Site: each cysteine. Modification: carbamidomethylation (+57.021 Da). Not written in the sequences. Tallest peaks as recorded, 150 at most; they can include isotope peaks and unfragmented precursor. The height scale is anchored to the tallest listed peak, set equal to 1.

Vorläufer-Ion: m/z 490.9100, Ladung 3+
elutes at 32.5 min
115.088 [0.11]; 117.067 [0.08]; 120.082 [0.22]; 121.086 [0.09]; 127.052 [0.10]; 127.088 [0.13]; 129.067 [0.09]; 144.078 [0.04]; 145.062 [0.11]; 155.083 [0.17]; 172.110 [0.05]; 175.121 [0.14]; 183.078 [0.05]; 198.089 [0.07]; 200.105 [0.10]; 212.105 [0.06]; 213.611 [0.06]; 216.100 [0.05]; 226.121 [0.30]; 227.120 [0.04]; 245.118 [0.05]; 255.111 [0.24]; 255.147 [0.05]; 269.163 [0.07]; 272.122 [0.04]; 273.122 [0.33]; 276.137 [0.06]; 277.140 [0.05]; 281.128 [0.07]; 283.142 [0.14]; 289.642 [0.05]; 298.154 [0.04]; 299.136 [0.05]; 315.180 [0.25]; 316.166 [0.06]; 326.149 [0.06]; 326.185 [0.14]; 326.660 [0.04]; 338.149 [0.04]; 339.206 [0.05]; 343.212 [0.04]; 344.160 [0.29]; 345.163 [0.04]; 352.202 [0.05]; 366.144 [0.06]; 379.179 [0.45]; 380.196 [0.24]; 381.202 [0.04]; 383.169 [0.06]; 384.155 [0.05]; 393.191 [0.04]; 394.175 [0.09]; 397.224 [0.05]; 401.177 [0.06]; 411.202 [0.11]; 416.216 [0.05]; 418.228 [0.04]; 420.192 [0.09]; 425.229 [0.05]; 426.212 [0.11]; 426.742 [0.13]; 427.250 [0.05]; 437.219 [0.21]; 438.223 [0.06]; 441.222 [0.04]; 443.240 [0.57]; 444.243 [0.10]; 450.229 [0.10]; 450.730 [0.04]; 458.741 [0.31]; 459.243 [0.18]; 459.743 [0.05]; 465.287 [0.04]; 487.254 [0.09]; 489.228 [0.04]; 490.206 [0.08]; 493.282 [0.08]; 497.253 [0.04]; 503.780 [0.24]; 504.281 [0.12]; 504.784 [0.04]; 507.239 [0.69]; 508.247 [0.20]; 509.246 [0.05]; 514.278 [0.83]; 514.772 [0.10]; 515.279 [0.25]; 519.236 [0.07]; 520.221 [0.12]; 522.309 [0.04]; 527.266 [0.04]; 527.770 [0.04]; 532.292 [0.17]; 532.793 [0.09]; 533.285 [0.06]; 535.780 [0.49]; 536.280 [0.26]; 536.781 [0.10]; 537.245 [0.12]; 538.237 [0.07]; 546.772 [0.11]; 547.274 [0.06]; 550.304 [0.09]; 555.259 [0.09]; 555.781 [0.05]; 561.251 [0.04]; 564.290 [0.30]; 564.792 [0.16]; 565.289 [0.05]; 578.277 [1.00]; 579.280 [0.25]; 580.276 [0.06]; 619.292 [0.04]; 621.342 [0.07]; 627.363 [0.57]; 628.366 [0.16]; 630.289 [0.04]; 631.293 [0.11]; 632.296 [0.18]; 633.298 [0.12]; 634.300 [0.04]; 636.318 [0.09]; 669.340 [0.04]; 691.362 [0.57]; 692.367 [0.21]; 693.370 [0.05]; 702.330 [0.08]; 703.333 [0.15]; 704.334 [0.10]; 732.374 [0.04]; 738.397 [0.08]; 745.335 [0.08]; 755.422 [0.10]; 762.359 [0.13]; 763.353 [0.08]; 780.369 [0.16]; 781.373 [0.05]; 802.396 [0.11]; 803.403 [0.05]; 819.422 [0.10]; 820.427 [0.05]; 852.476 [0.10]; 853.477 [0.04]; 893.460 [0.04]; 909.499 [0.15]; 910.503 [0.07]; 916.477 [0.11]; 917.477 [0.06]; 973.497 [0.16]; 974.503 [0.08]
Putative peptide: GSQAGPGPQLAQGM(+15.99)R, 99%
Modified residues: oxidation on M14; Chemical formula: C59H99N21O21S; Monoisotopic mass: 1469.7045 Da; Precursor error: +2.5 ppm; Source protein: Dynein axonemal assembly factor 8 (DNAAF8, Q8IYS4); Location: 355-369; Taxon: Homo sapiens; Order not fixed by the main ion series: G1-S2, G13-M14
Interpreted peaks:
m/z 117.067: a2
m/z 127.052: b2-H2O
m/z 127.088: int GP-CO
m/z 129.067: int AG
m/z 145.062: b2
m/z 155.083: int GP
m/z 172.110: int QA-CO
m/z 175.121: y1
m/z 198.089: int SQ-H2O
m/z 200.105: int QA
m/z 212.105: int GPG
m/z 216.100: int SQ
m/z 226.121: int PQ
m/z 255.111: b3-H2O
m/z 273.122: b3
m/z 281.128: y5-NH3(2+)
m/z 283.142: int GPQ
m/z 289.642: y5(2+)
m/z 315.180: y3-CH4SO
m/z 316.166: a4
m/z 326.149: b4-H2O
m/z 339.206: int PQL
m/z 344.160: b4
m/z 345.163: b4 13C
m/z 379.179: y3
m/z 380.196: int PGPQ
m/z 381.202: int PGPQ 13C
m/z 383.169: b5-H2O
m/z 384.155: b5-NH3
m/z 401.177: b5
m/z 426.742: y8-CH4SO(2+)
m/z 443.240: y4-CH4SO
m/z 444.243: y4-CH4SO 13C
m/z 450.229: y8-NH3(2+)
m/z 450.730: y8-NH3(2+) 13C
m/z 458.741: y8(2+)
m/z 459.243: y8(2+) 13C
m/z 459.743: y8(2+) 13C2
m/z 487.254: y9(2+)
m/z 489.228: y4-H2O
m/z 493.282: int PGPQL
m/z 503.780: y10-CH4SO(2+)
m/z 504.281: y10-CH4SO(2+) 13C
m/z 504.784: y10-CH4SO(2+) 13C2
m/z 507.239: y4
m/z 508.247: y4 13C
m/z 509.246: y4 13C2
m/z 514.278: y5-CH4SO
m/z 515.279: y5-CH4SO 13C
m/z 527.266: y10-NH3(2+)
m/z 527.770: y10-NH3(2+) 13C
m/z 532.292: y11-CH4SO(2+)
m/z 532.793: y11-CH4SO(2+) 13C
m/z 535.780: y10(2+)
m/z 536.280: y10(2+) 13C
m/z 536.781: y10(2+) 13C2
m/z 537.245: b7-H2O
m/z 555.259: b7
m/z 555.781: y11-NH3(2+)
m/z 561.251: y5-NH3
m/z 564.290: y11(2+)
m/z 564.792: y11(2+) 13C
m/z 565.289: y11(2+) 13C2
m/z 578.277: y5
m/z 579.280: y5 13C
m/z 627.363: y6-CH4SO
m/z 628.366: y6-CH4SO 13C
m/z 691.362: y6
m/z 692.367: y6 13C
m/z 693.370: y6 13C2
m/z 755.422: y7-CH4SO
m/z 762.359: b9-H2O
m/z 780.369: b9
m/z 781.373: b9 13C
m/z 802.396: y7-NH3
m/z 803.403: y7-NH3 13C
m/z 819.422: y7
m/z 820.427: y7 13C
m/z 852.476: y8-CH4SO
m/z 853.477: y8-CH4SO 13C
m/z 893.460: b10
m/z 909.499: y9-CH4SO
m/z 910.503: y9-CH4SO 13C
m/z 916.477: y8
m/z 917.477: y8 13C
m/z 973.497: y9
m/z 974.503: y9 13C

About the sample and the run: Material from Homo sapiens was analysed. Fragmentation mode: HCD.